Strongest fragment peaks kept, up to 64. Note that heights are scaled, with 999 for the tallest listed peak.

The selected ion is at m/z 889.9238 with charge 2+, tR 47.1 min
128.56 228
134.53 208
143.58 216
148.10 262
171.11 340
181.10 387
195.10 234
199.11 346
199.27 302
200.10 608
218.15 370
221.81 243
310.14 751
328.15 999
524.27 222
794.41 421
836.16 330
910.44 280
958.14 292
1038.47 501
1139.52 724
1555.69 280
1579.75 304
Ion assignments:
200.10  b2
218.15  y2
310.14  int PTE-H2O
328.15  int PTE
794.41  y8
1038.47  y10
1139.52  y11
1579.75  y15
Top candidate: AQPTEITEN[Deamidated]SSSMAIAK, probable
Modifications: deamidation on N9
Chemical formula: C73H123N19O30S
Calculated monoisotopic mass: 1777.8404 Da
Precursor mass error: -4.1 ppm
Backbone bonds with an ion: 5 of 16
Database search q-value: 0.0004
From protein: Methyltransferase type 11 domain-containing protein (NITMOv2_3505, A0A0K2GH13)
Position in protein: 207-223
Taxon: Nitrospira moscoviensis
Neutral mass: 1777.833 Da
Order not shown by the fragments: A1-Q2, P3-I6, E8-N9, S10-I15, A16-K17

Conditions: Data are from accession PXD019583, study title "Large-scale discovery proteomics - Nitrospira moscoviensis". Taxon: Nitrospira moscoviensis. Experimental condition: run type: fraction series; strain: M-1; genome: NZ_CP011801.1; material: cells; medium: NOB mineral salts medium with nitrite; setting: membrane bioreactor, steady state; extract: soluble protein fraction, high pH reversed-phase fractionated; fraction: high pH fraction 2. Digest: trypsin. Tandem mass spectra were obtained on Q Exactive.